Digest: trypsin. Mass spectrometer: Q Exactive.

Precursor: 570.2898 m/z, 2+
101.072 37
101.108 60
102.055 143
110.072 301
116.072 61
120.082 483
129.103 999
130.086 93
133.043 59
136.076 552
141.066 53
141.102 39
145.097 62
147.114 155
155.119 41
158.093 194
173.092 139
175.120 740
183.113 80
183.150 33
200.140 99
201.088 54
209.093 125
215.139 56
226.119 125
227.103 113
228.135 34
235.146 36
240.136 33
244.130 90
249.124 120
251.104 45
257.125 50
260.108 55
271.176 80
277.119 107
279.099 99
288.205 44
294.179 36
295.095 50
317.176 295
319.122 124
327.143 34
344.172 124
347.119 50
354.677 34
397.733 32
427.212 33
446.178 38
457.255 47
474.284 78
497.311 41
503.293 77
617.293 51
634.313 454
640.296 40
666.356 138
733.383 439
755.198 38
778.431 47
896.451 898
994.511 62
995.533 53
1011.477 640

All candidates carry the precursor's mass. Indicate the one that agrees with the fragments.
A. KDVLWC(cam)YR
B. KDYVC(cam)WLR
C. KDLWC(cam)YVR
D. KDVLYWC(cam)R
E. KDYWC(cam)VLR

The answer is B. Ion types: b and y; matched: 4 for A, 8 for B, 4 for C, 4 for D and 6 for E.

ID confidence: high
Interpreted peaks:
175.12  y1
288.21  y2
474.28  y3
634.31  y4
733.38  y5
896.45  y6
1011.48  y7
244.13  b2
158.09  y1-17
271.18  y2-17
457.26  y3-17
617.29  y4-17
226.12  b2-18
227.10  b2-17
101.11  a1
251.10  internal DY-28
260.11  internal VC(cam)
279.10  internal DY
319.12  internal C(cam)W-28
347.12  internal C(cam)W
133.04  Imm-C(cam)
136.08  Imm-Y